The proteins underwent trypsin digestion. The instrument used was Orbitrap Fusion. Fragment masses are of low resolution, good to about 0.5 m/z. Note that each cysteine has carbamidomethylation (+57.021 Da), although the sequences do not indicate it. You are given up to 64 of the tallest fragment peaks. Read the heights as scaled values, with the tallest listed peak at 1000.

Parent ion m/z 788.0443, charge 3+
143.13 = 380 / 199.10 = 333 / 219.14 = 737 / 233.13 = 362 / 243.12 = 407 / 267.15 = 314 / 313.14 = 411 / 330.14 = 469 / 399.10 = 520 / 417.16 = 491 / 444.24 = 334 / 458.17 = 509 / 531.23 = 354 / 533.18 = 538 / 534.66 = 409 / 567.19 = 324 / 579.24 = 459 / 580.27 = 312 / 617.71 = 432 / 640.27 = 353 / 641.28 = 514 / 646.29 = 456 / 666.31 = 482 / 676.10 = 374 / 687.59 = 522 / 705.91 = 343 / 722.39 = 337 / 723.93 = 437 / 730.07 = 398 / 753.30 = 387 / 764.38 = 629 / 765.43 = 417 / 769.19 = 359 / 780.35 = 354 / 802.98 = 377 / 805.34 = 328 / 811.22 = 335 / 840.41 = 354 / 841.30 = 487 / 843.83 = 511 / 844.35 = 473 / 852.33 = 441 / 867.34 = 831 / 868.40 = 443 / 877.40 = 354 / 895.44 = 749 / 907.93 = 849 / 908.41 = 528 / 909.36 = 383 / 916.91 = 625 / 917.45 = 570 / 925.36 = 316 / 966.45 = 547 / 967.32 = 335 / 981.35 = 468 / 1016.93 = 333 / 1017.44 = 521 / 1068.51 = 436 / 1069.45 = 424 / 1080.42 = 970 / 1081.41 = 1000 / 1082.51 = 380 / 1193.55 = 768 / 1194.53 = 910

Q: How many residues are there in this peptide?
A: 23 residues.

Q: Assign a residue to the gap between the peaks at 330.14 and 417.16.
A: The difference is 87.02, which corresponds to serine (S), residue mass 87.03.

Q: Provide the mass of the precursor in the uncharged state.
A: Applying (m/z − 1.00728) × 3 yields 2361.111 Da.

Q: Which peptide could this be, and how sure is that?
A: SGGQSIEQSSAHLNAMNALFGSR
Certainty: 0.99

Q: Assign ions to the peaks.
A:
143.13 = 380 ? / 199.10 = 333 ? / 219.14 = 737 ? / 233.13 = 362 ? / 243.12 = 407 ? / 267.15 = 314 ? / 313.14 = 411 ? / 330.14 = 469 b4 / 399.10 = 520 ? / 417.16 = 491 b5 / 444.24 = 334 ? / 458.17 = 509 ? / 531.23 = 354 ? / 533.18 = 538 ? / 534.66 = 409 ? / 567.19 = 324 ? / 579.24 = 459 y5 / 580.27 = 312 ? / 617.71 = 432 ? / 640.27 = 353 ? / 641.28 = 514 ? / 646.29 = 456 ? / 666.31 = 482 y12(2+) / 676.10 = 374 ? / 687.59 = 522 ? / 705.91 = 343 ? / 722.39 = 337 ? / 723.93 = 437 ? / 730.07 = 398 ? / 753.30 = 387 ? / 764.38 = 629 y7 / 765.43 = 417 ? / 769.19 = 359 ? / 780.35 = 354 ? / 802.98 = 377 ? / 805.34 = 328 ? / 811.22 = 335 ? / 840.41 = 354 ? / 841.30 = 487 ? / 843.83 = 511 ? / 844.35 = 473 ? / 852.33 = 441 y16(2+) / 867.34 = 831 ? / 868.40 = 443 ? / 877.40 = 354 ? / 895.44 = 749 y8 / 907.93 = 849 ? / 908.41 = 528 ? / 909.36 = 383 ? / 916.91 = 625 y17(2+) / 917.45 = 570 ? / 925.36 = 316 ? / 966.45 = 547 y9 / 967.32 = 335 y9+i / 981.35 = 468 ? / 1016.93 = 333 ? / 1017.44 = 521 y19(2+) / 1068.51 = 436 ? / 1069.45 = 424 ? / 1080.42 = 970 y10 / 1081.41 = 1000 ? / 1082.51 = 380 ? / 1193.55 = 768 y11 / 1194.53 = 910 ?

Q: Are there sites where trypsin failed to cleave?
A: Zero missed sites.

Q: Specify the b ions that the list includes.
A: b4 and b5.

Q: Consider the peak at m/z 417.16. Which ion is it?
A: The signal at m/z 417.16 is annotated b5: the first 5 residues (SGGQS), charge 1+.